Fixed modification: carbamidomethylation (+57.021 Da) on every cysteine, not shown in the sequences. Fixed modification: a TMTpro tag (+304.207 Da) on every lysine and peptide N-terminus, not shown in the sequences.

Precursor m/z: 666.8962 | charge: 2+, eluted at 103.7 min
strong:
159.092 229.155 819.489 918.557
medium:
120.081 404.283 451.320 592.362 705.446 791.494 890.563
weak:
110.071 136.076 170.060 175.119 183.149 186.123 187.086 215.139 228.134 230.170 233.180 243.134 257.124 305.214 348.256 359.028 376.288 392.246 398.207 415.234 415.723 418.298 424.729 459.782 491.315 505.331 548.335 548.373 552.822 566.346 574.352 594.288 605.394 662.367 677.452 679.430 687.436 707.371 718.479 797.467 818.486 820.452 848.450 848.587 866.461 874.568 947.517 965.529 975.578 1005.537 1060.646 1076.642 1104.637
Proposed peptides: {"VSTLNVWPL": "99%"}
Modifications: only the fixed ones
Molecular formula: C57[13C]7H102N12[15N]2O16
Bond coverage: 7 of 8
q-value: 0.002
Order not shown by the fragments: P8-L9
Fragment assignments: 159.092 is Imm-W | 215.139 is int(TL) | 228.134 is int(LN) | 229.155 is y2 | 305.214 is whole tag | 376.288 is a1 | 404.283 is b1 | 415.234 is y3 | 491.315 is b2 | 574.352 is b3-18 | 592.362 is b3 | 677.452 is a4 | 687.436 is b4-18 | 705.446 is b4 | 791.494 is a5 | 819.489 is b5 | 890.563 is a6 | 918.557 is b6 | 1076.642 is a7 | 1104.637 is b7

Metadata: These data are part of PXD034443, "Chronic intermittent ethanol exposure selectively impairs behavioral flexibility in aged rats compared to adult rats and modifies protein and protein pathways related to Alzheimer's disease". In terms of species, the sample is from Rattus norvegicus. Sample conditions: material: hippocampus; time: aged (70 weeks old at start); tmt mix: ethanol gavage and water gavage rats; fraction: 16. Protease used: trypsin. Mass spectrometer: Q Exactive HF.